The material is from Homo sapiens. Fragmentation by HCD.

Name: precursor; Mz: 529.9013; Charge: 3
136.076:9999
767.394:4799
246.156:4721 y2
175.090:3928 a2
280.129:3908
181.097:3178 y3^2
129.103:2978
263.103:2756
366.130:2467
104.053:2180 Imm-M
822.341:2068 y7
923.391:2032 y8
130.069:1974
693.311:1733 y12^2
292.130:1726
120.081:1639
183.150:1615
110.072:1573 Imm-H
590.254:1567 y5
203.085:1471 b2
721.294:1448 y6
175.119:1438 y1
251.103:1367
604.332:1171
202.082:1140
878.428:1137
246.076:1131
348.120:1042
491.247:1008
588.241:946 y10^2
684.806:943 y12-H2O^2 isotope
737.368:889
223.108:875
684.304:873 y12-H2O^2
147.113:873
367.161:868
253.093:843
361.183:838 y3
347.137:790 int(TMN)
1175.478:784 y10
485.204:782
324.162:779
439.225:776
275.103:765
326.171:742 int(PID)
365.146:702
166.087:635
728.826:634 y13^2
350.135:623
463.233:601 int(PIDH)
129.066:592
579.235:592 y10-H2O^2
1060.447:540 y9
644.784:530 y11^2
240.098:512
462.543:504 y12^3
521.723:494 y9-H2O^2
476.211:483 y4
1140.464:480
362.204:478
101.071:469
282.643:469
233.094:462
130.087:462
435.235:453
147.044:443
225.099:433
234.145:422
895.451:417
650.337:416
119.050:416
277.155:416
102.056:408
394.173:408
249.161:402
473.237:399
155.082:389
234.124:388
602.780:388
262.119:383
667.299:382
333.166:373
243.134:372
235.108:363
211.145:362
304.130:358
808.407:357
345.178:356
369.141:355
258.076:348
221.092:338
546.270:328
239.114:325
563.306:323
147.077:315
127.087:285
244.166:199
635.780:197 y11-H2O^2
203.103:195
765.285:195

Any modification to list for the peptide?
None to report.

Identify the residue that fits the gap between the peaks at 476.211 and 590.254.
The spacing of 114.043 matches asparagine (N), whose residue mass is 114.043.

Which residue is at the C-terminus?
R (arginine).

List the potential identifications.
MAPIDHTTMNDDAR (0.99)